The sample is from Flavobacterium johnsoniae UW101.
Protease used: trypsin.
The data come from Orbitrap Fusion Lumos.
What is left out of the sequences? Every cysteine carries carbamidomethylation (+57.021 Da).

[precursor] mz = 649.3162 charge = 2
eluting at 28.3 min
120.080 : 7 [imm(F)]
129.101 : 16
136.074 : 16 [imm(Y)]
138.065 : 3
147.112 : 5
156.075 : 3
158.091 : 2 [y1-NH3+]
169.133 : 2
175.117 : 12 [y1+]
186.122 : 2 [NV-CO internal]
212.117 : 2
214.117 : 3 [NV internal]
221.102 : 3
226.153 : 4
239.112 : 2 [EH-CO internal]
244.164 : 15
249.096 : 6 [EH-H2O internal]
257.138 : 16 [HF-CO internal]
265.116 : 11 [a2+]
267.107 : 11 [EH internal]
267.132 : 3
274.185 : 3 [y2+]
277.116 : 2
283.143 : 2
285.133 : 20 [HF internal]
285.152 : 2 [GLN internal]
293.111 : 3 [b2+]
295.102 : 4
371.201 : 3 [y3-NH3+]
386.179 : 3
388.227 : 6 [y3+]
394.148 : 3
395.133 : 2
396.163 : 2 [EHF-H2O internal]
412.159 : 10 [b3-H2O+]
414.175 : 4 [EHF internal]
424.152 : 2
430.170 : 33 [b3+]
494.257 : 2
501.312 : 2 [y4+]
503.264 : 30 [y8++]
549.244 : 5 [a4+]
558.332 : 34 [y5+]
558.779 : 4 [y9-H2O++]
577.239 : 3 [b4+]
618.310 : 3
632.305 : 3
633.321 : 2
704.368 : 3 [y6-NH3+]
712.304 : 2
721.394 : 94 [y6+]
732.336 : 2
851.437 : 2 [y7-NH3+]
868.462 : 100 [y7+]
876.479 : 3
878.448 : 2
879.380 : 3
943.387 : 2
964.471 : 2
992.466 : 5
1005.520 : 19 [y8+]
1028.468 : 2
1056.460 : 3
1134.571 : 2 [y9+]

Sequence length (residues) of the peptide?
The peptide has 10 residues.

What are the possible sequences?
{"YEHFYGLNVR": "99%"}

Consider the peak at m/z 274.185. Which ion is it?
m/z 274.185 is labelled y2+, which refers to the last 2 residues (VR), charge 1+.